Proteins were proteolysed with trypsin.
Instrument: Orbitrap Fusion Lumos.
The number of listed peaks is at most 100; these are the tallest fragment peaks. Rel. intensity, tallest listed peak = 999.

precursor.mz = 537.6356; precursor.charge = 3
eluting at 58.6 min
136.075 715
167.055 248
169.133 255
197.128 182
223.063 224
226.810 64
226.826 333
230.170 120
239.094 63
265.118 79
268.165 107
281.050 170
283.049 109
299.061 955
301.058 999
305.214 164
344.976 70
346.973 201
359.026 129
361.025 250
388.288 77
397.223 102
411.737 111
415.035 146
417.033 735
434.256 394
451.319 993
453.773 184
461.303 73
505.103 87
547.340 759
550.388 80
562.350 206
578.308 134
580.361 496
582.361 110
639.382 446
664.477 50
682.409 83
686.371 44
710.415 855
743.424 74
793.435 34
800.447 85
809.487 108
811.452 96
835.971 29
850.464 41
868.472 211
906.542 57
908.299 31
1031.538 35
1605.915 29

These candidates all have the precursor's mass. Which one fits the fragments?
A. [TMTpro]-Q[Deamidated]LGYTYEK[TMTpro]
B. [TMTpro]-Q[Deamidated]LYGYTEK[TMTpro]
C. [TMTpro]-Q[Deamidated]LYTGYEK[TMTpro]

C, that is, [TMTpro]-Q[Deamidated]LYTGYEK[TMTpro].

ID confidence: high, 99%
Peak labels:
451.319 y1
580.361 y2
743.424 y3
800.447 y4
434.256 b1
547.340 b2
811.452 b4
868.472 b5
1031.538 b6
562.350 y2-H2O
793.435 b4-H2O
850.464 b5-H2O
682.409 a3
265.118 internal-YT
136.075 imm(Y)
305.214 cleaved tag